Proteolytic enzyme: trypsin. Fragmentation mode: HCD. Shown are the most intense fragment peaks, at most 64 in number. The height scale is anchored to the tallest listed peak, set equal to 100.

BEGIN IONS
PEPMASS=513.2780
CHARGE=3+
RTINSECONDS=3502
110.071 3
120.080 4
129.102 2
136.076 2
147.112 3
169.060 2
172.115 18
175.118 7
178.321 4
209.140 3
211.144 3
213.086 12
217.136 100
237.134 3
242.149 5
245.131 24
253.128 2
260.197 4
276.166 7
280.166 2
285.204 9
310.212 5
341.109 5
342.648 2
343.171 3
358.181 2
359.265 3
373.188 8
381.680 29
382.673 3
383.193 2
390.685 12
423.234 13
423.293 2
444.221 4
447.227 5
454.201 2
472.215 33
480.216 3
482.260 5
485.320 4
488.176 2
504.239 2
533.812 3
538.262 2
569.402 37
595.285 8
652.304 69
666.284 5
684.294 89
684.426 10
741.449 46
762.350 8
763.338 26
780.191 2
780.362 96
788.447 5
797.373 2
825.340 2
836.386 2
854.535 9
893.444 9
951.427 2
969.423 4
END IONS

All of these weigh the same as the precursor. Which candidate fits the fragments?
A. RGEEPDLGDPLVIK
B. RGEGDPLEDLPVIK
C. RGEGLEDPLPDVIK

Answer: A (RGEEPDLGDPLVIK). Matched b and y ions stand at 15 for A, 8 for B and 5 for C.

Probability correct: 99%
Matched peaks:
y1-H2O 129.102
y1 147.112
internal PL 211.144
internal PD 213.086
y2 260.197
y5++ 285.204
internal PLV 310.212
b6++ 342.648
b3 343.171
y3 359.265
internal PDLG 383.193
b7-NH3++ 390.685
internal PLVI 423.293
a4 444.221
b4-H2O 454.201
b4 472.215
y10++ 533.812
y5 569.402
b6-H2O 666.284
b6 684.294
y6 684.426
y7 741.449
b7-NH3 780.362
b7 797.373
b8-H2O 836.386
y8 854.535
b9-H2O 951.427
b9 969.423